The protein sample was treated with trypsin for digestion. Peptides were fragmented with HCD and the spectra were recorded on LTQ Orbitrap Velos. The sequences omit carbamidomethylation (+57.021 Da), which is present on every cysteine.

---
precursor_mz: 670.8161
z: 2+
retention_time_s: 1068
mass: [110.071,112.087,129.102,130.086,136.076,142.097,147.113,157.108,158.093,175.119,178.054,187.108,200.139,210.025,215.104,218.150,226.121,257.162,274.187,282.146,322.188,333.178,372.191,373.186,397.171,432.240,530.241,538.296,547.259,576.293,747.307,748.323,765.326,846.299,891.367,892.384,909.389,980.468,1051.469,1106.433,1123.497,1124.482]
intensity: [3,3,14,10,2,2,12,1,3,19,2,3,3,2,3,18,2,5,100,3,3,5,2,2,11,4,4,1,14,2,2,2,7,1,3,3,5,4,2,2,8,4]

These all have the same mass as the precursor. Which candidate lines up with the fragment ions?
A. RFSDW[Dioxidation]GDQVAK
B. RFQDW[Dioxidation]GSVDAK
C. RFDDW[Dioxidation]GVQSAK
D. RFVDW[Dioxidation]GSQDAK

B: RFQDW[Dioxidation]GSVDAK. Ion matches (b and y): 3 for A, 9 for B, 3 for C and 4 for D.

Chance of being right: 90%
Annotated peaks: 218.150 is y2 | 129.102 is y1-H2O | 547.259 is b4 | 147.113 is y1 | 130.086 is y1-NH3 | 1123.497 is b9 | 765.326 is b5 | 333.178 is y3 | 909.389 is b7 | 432.240 is b3 | 530.241 is b4-NH3 | 200.139 is y2-H2O | 112.087 is Imm-R-NH3 | 891.367 is b7-H2O | 892.384 is y8-NH3 | 576.293 is y6 | 747.307 is b5-H2O | 1106.433 is b9-NH3